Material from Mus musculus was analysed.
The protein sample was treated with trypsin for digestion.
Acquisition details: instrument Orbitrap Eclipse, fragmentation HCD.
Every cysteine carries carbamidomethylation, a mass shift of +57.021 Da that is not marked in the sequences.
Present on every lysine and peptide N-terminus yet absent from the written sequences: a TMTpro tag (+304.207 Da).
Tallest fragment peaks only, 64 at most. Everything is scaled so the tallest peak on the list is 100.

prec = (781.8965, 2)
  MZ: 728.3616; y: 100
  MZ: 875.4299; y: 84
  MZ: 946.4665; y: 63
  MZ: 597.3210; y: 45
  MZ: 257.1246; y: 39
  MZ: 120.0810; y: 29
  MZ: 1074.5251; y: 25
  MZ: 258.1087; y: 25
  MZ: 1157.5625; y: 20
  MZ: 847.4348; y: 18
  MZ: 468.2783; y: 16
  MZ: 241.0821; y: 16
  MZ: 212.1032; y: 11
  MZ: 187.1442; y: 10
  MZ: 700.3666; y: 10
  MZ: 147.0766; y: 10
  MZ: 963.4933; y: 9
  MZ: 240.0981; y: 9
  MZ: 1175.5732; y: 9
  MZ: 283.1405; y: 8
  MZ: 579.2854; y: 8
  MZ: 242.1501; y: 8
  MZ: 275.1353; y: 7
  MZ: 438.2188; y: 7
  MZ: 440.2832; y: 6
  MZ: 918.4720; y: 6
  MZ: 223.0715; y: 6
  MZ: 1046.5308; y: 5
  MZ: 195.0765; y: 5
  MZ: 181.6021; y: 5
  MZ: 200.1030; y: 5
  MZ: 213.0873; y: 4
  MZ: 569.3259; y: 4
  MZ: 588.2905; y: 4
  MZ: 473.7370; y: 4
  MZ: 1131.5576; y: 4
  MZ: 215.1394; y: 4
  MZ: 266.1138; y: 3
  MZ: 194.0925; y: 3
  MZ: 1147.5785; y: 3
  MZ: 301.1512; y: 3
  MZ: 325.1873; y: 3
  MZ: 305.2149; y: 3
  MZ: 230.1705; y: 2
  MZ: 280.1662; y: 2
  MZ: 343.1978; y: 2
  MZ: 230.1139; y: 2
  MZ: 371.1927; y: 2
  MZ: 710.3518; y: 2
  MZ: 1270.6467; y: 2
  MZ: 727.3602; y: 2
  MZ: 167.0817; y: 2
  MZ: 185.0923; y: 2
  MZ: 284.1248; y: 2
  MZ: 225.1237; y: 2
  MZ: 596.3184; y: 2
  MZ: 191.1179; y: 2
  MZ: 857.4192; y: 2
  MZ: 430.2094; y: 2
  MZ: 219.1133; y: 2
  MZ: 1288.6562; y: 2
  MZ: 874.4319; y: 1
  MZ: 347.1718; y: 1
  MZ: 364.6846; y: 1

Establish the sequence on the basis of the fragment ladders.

In neutral form, the 2+ precursor at m/z 781.8965 has a mass of 1561.778 Da.

Here is the b series, read from the N-terminus and starting from a proton (1.007):
b1 468.2783: +467.2710 = Y with the terminal +304.21
b2 597.3210: +129.0427 = E
b3 728.3616: +131.0406 = M
b4 875.4299: +147.0683 = F
b5 946.4665: +71.0366 = A
b6 1074.5251: +128.0586 = Q
b7 1175.5732: +101.0481 = T
b8 1288.6562: +113.0830 = L/I
From the last b ion to the whole peptide (MH+, less water): 256.12 = maybe Q + Q

What the steps support is YEMFAQTL[gap 256.12]; they leave the rest open. L stands for leucine or isoleucine, which have the same mass.

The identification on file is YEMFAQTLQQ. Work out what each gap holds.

Gap 256.12 -> QQ (256.117)
Calculated mass 1561.777 Da; observed 1561.778 Da.

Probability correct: 0.99
Fragment ions: 120.0810: Imm-F | 147.0766: y1 | 187.1442: internal TL-CO | 191.1179: internal FA-CO | 200.1030: internal AQ | 212.1032: internal QT-H2O | 215.1394: internal TL | 219.1133: internal FA | 230.1139: internal QT | 242.1501: internal LQ | 257.1246: y2-H2O | 258.1087: y2-NH3 | 275.1353: y2 | 283.1405: internal AQT-H2O | 301.1512: internal AQT | 305.2149: intact tag | 325.1873: internal QTL-H2O | 343.1978: internal QTL | 347.1718: internal FAQ | 371.1927: y3-NH3 | 440.2832: a1 | 468.2783: b1 | 569.3259: a2 | 597.3210: b2 | 700.3666: a3 | 710.3518: b3-H2O | 728.3616: b3 | 847.4348: a4 | 857.4192: b4-H2O | 875.4299: b4 | 918.4720: a5 | 946.4665: b5 | 1046.5308: a6 | 1074.5251: b6 | 1147.5785: a7 | 1157.5625: b7-H2O | 1175.5732: b7 | 1270.6467: b8-H2O | 1288.6562: b8